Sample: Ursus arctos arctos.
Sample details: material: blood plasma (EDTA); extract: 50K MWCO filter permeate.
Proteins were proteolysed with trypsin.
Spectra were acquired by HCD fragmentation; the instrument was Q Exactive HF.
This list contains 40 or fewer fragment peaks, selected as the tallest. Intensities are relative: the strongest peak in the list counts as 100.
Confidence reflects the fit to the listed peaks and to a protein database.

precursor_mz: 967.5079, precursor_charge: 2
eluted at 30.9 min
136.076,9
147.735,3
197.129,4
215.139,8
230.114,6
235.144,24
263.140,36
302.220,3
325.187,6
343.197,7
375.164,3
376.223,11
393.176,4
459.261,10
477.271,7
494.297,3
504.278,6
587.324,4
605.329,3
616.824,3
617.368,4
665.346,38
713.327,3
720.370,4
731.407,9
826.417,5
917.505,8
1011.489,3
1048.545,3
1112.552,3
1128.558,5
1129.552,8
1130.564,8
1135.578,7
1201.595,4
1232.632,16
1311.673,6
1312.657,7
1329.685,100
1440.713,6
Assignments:
* 504.278 = y5
* 617.368 = y6
* 731.407 = y7
* 917.505 = y9
* 459.261 = y9^2+
* 1048.545 = y10
* 1135.578 = y11
* 1232.632 = y12
* 616.824 = y12^2+
* 1329.685 = y13
* 665.346 = y13^2+
* 263.140 = b2
* 376.223 = b3
* 477.271 = b4
* 605.329 = b5
* 1311.673 = y13-H2O
* 1312.657 = y13-NH3
* 1440.713 = y14-NH3
* 720.370 = y14-H2O^2+
* 587.324 = b5-H2O
* 235.144 = a2
* 197.129 = int. LT-H2O
* 215.139 = int. LT
* 230.114 = int. TQ
* 325.187 = int. LTQ-H2O
* 343.197 = int. LTQ
* 136.076 = Y immonium
Best hit: YVLTQPPSMSVNLGQTAK - very strong
Calculated mass: 1932.9979 Da; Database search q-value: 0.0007; Measured neutral mass: 1933.001 Da